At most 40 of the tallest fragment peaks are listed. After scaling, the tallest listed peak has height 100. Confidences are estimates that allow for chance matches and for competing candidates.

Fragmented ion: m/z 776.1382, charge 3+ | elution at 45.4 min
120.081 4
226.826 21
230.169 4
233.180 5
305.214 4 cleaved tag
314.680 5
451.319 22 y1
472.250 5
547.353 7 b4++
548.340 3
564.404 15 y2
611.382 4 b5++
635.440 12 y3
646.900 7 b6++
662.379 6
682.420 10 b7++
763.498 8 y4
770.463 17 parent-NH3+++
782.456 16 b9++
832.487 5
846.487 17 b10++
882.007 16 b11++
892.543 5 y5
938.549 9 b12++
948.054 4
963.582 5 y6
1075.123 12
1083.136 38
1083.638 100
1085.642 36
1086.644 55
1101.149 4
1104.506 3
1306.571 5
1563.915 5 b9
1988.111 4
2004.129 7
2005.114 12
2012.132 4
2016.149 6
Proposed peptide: (+304.21)-RK(+304.21)AEQAAAEQALK(+304.21) 0.99
Formula: C83[13C]21H179N23[15N]6O29
Calculated mass: 2325.3950 Da
Cleavages seen: 9 of 12
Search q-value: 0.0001
Observed mass: 2325.393 Da

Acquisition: Digested with trypsin. Instrument: Orbitrap Fusion Lumos.